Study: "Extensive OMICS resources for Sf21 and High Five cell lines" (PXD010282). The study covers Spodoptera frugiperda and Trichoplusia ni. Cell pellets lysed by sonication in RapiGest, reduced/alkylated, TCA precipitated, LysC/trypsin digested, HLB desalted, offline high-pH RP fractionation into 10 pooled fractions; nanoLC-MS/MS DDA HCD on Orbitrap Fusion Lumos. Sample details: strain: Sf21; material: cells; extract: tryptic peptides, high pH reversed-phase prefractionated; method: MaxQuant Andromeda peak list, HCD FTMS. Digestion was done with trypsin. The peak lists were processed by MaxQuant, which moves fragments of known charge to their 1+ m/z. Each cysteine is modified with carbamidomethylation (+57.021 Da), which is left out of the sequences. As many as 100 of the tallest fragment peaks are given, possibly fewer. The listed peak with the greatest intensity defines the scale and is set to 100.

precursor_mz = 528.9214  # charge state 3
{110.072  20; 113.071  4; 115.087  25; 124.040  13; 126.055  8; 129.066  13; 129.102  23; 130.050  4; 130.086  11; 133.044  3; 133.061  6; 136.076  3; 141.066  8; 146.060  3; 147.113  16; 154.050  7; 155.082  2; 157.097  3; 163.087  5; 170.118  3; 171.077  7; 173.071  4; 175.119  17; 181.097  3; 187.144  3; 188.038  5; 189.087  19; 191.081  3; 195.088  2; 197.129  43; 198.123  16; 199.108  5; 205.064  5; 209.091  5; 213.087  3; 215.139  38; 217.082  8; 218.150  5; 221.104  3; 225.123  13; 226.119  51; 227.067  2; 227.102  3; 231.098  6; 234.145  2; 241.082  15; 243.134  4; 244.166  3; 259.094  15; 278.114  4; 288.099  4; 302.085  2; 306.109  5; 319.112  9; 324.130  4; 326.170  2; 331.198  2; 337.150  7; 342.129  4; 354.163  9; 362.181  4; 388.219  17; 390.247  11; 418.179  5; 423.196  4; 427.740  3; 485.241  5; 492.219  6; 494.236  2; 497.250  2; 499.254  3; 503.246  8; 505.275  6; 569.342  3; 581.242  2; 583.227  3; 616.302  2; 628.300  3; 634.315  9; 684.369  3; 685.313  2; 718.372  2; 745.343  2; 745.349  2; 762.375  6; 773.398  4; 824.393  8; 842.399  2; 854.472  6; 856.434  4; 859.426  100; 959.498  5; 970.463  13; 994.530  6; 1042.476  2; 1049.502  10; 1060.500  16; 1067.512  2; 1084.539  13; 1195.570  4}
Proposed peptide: EIEEPQPQEDSKR
Confidence: secure
Modifications: none; Precursor mass error: -0.2 ppm
Explained peaks: 175.12 -> y_1; 215.14 -> a_2; 225.12 -> b_2-H2O; 243.13 -> b_2; 354.16 -> b_3-H2O; 390.25 -> y_3; 485.24 -> y_8-H2O^2; 505.28 -> y_4; 616.30 -> y_5-H2O; 634.32 -> y_5; 685.31 -> PQEDSK internal; 745.35 -> y_6-NH3; 762.38 -> y_6; 842.40 -> y_7-NH3; 859.43 -> y_7; 970.46 -> y_8-NH3; 1067.51 -> y_9-NH3; 1084.54 -> y_9; 1195.57 -> y_10-H2O